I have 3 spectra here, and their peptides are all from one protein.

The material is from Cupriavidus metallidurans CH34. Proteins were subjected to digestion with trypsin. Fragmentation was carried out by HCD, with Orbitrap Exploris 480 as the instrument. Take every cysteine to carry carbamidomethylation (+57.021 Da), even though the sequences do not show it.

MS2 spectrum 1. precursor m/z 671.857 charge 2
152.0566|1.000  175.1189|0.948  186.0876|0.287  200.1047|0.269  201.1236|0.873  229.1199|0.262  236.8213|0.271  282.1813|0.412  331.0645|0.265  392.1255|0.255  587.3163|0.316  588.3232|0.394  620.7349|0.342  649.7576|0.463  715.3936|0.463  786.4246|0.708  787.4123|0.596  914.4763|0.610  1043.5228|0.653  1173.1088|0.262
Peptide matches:
  LSVEQAQAGNVAR: very strong
Fragment ions: 175.12 y1, 201.12 b2, 786.42 y8, 1043.52 y10, 914.48 y9, 715.39 y7, 282.18 b3-H2O, 587.32 y6, 200.10 int(QA), 229.12 int(VE)

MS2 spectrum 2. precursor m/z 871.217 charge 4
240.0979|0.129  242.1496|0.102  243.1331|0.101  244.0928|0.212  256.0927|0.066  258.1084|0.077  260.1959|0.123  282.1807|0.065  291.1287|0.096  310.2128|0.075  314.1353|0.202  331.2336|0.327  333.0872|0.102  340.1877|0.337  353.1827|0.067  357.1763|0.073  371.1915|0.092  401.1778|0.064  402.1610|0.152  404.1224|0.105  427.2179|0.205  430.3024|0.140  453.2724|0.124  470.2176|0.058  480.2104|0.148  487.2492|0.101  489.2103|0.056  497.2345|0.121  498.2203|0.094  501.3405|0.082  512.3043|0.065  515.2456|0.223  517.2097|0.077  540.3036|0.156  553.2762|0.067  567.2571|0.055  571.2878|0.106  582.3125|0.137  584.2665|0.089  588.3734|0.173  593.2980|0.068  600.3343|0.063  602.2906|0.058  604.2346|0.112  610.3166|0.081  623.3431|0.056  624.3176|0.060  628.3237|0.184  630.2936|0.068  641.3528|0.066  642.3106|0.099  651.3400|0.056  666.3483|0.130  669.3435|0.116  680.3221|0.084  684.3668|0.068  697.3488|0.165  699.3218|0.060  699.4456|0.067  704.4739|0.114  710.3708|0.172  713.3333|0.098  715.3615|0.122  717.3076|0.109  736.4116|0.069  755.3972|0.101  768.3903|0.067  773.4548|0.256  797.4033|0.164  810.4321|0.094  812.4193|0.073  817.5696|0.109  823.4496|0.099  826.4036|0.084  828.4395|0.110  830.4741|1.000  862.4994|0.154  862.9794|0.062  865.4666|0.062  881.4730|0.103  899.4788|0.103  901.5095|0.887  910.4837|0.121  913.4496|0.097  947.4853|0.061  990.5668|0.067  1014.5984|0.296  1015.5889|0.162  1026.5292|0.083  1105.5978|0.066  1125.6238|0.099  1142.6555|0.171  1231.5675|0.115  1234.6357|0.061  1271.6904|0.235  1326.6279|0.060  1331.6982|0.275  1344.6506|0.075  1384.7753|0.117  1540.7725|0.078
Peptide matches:
  GTDQILSLAGCDLLTISPELLEQLAGGQSAVALK: very strong
Fragment ions: 830.47 y9, 901.51 y10, 340.19 int(PEL), 331.23 y3, 1014.60 y11, 773.45 y8, 1271.69 y13, 515.25 b5, 244.09 int(DQ), 427.22 int(ISPE), 314.14 int(SPE), 628.32 b6, 588.37 y6, 710.37 int(PELLEQ), 1142.66 y12, 697.35 b7-H2O, 862.50 y17++, 402.16 b4, 430.30 y4, 582.31 int(PELLE), 240.10 int(EQ-H2O), 453.27 int(PELL), 260.20 y2, 715.36 b7, 497.23 b5-H2O, 1384.78 y14, 1231.57 b12, 828.44 b8, 404.12 int(AGCD), 899.48 b9, 881.47 b9-H2O, 333.09 int(GCD), 242.15 int(QI), 243.13 int(EL), 487.25 a5, 1125.62 y12-NH3, 498.22 b5-NH3, 810.43 b8-H2O, 371.19 int(LEQ), 501.34 y5, 610.32 b6-H2O, 1540.77 b15-H2O, 258.11 int(EQ), 1344.65 b13, 357.18 int(DQI), 684.37 y14-NH3++, 353.18 int(LEQ-H2O), 256.09 b3-H2O, 600.33 a6, 1326.63 b13-H2O
Likely interfering peptide: LPALPVLILSTYPEDQYAINLIR, 3+, precursor 871.50. Ions: 282.18 b3, 699.45 y6, 704.47 b7, 990.57 y8, 1105.60 y9, 1234.64 y10, 1331.70 y11

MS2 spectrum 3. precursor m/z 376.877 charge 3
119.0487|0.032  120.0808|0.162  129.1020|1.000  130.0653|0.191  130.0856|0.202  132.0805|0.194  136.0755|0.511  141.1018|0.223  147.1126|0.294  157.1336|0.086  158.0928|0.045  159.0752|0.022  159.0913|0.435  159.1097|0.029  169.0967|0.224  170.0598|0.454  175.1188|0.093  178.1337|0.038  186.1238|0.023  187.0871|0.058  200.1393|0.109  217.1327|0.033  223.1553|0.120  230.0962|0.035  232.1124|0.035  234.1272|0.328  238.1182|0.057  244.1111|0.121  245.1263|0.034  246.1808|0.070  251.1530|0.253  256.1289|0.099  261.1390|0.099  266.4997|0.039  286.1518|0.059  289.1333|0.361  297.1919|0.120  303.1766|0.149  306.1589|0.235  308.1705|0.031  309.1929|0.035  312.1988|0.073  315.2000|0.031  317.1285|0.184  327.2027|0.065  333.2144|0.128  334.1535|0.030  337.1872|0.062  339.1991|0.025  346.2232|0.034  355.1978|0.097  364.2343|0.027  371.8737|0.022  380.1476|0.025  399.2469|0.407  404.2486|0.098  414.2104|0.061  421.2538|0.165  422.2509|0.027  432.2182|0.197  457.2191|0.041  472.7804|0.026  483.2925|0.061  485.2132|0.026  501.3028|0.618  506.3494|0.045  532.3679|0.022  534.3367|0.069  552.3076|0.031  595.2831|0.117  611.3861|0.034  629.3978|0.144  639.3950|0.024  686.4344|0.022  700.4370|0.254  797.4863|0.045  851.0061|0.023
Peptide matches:
  HLIGLYEQR: very strong
Fragment ions: 136.08 Imm-Y, 251.15 b2, 432.22 y3, 421.25 b4, 303.18 y2, 223.16 a2, 595.28 y4, 175.12 y1, 534.34 b5, 414.21 y3-H2O, 286.15 y2-NH3, 158.09 y1-NH3, 346.22 b3-H2O, 364.23 b3

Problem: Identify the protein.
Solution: Transaldolase (tal, Q1LLK8).

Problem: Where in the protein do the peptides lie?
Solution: HLIGLYEQR (108-116), GTDQILSLAGCDLLTISPELLEQLAGGQSAVALK (227-260), LSVEQAQAGNVAR (261-273).

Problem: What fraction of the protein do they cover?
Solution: 56 of 318 residues, which is 18%.